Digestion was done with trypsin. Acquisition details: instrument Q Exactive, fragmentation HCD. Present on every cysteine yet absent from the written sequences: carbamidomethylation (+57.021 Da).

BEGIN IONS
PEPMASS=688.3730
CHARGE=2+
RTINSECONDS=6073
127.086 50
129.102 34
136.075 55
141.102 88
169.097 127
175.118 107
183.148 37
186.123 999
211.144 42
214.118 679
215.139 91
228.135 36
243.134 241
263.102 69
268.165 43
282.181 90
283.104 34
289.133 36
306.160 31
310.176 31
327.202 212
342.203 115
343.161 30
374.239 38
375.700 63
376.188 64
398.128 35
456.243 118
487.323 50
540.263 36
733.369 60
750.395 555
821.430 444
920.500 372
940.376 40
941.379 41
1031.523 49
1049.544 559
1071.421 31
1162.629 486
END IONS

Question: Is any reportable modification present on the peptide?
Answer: No, none to report.

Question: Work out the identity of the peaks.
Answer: 175.118 is y1 | 306.160 is y2 | 540.263 is y4 | 750.395 is y6 | 375.700 is y6++ | 821.430 is y7 | 920.500 is y8 | 1049.544 is y9 | 1162.629 is y10 | 214.118 is b2 | 327.202 is b3 | 456.243 is b4 | 289.133 is y2-NH3 | 733.369 is y6-NH3 | 1031.523 is y9-H2O | 310.176 is b3-NH3 | 186.123 is a2 | 141.102 is int AP-CO | 169.097 is int AP | 183.148 is int PL-CO | 211.144 is int PL | 215.139 is int IE-CO | 243.134 is int IE | 268.165 is int VAP | 282.181 is int APL | 342.203 is int VIE | 136.075 is immonium Y

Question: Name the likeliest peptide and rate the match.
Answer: NVIEVAPLAYMR
ID confidence: near certain
Alternative assignments: none close

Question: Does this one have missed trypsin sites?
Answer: The peptide contains none.